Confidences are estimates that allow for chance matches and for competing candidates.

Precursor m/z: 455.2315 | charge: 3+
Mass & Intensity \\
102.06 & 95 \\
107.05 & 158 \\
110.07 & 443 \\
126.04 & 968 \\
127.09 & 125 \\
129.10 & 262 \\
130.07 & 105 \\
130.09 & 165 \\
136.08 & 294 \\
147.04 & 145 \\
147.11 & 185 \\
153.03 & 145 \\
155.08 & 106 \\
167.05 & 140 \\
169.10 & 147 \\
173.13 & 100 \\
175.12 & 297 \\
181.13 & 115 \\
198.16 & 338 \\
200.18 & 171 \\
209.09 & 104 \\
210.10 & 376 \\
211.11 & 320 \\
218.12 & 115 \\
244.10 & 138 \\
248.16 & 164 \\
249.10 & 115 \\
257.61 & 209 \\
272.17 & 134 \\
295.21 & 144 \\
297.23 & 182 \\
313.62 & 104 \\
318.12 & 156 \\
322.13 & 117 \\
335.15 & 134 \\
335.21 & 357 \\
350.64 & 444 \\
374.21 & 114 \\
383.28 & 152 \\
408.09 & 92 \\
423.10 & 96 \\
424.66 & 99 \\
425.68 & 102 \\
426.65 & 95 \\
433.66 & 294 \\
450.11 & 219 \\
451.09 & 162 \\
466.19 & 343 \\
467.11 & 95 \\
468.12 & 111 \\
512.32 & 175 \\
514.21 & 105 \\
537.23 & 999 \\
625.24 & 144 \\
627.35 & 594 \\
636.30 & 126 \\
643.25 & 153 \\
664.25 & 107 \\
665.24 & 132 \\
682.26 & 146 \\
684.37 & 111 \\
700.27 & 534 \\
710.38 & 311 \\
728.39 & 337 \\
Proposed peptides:
1. RLIEDTVAMC(+57.02)R	near certain
PTMs: carbamidomethylation on C10
Elemental formula: C55H98N18O18S2
Matched intensity: 28%
Cleavages seen: 8 of 10
Measured neutral mass: 1362.673 Da
Residues the ladder does not order: R1-I3
Fragment matches: y4 (537.23), b5 (627.35), y3 (466.19), b6 (728.39), b6-H2O (710.38), y1 (175.12), b4 (512.32), y2-NH3 (318.12), b3 (383.28), y2 (335.15), y5 (636.30), b2-NH3++ (127.09), immonium E (102.06)

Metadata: Peptides were produced with trypsin as the protease. Instrument: Q Exactive HF; fragmentation: HCD.